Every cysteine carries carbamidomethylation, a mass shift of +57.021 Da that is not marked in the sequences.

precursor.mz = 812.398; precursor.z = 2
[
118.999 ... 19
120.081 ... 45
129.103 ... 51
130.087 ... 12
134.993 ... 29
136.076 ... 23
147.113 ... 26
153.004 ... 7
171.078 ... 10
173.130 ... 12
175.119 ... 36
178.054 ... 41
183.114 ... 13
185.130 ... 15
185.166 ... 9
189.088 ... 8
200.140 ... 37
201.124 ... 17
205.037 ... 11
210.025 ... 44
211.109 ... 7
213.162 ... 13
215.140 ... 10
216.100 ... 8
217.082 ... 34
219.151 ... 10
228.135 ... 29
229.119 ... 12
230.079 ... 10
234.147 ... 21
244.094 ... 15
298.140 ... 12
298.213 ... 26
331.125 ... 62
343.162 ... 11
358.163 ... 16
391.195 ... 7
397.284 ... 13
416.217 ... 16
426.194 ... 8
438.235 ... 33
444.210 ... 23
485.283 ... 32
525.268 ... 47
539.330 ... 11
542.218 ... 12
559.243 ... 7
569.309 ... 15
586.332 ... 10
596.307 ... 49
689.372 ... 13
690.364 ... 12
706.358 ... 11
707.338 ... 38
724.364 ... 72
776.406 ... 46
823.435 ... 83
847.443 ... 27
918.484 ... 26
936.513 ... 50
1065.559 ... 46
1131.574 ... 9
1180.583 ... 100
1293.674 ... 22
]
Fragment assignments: imm(F) (120.081); y1-18 (129.103); y1-17 (130.087); y1 (147.113); internal LV-28 (185.166); a2 (189.088); internal NL-28 (200.140); internal LD-28 (201.124); internal LV (213.162); internal ASG (216.100); b2 (217.082); internal NL (228.135); internal LD (229.119); internal DN (230.079); y2 (234.147); b3 (331.125); internal DNL (343.162); internal LDE (358.163); a4 (416.217); b4-18 (426.194); y4 (438.235); b4 (444.210); y5 (525.268); b5-17 (542.218); b5 (559.243); y6 (596.307); y7-18 (706.358); y7-17 (707.338); y7 (724.364); y8 (823.435); y9 (936.513); y10 (1065.559); y11 (1180.583); y12 (1293.674)
Top candidate: TDNLDELVQASGFSK
Chance of being right: 99%
Modified residues: none; Calculated mass: 1622.7788 Da; Explained intensity: 65%; Bond coverage: 12 of 14; Protein match: Serine/threonine-protein kinase RIO2 (RIO2, P40160); Residues: 318-332; Species: Saccharomyces cerevisiae; Neutral mass: 1622.781 Da

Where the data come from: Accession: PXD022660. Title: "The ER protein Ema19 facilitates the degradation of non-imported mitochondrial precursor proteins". The study's record names Chlamydomonas reinhardtii and Saccharomyces cerevisiae. Conditions of this sample: material: cell lysate; medium: full medium with 2% glucose; extract: GFP-Trap co-immunoprecipitation, on-bead tryptic digest. The peptides come from proteins digested with trypsin. Instrument: Q Exactive HF. Multiply charged fragments may be listed at their singly charged m/z, since the data were charge-deconvoluted.